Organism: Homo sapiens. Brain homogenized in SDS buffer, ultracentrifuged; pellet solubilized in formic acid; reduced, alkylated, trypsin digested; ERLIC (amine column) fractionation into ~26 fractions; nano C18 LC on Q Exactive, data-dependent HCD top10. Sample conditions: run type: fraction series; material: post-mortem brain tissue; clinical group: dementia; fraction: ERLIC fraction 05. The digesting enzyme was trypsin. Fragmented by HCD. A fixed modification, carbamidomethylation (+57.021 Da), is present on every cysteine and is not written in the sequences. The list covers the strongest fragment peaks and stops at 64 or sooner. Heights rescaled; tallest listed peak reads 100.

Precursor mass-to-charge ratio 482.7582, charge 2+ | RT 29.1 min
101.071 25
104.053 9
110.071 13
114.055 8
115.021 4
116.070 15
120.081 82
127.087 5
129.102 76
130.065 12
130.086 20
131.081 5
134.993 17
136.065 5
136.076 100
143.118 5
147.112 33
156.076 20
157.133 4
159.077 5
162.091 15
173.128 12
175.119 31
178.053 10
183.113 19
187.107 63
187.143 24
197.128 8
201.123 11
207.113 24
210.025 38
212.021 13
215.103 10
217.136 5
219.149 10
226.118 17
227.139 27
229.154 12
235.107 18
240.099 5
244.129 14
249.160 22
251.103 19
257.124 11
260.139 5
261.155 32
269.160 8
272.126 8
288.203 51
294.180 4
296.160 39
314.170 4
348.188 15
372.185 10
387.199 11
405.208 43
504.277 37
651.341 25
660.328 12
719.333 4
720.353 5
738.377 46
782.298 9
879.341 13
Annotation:
- 147.112: y1 +K
- 261.155: y2 +N
- 348.188: y3 +S
- 405.208: y4 +G
- 504.277: y5 +V
- 651.341: y6 +F
- 738.377: y7 +S
- 114.055: b1 +(ac)-A
- 227.139: b2 +I
- 314.170: b3 +S
- 129.102: y1-H2O
- 130.086: y1-NH3
- 244.129: y2-NH3
- 387.199: y4-H2O
- 296.160: b3-H2O
- 120.081: imm F
Top hit: (ac)-AISFVGSNK, 99%
PTMs: acetylation on the N-terminus
Backbone bonds with an ion: 8 of 8
Protein match: Methylmalonate-semialdehyde/malonate-semialdehyde dehydrogenase [acylating], mitochondrial (ALDH6A1, Q02252)
Protein positions: 256-264
Observed mass: 963.502 Da
Order taken from the database: none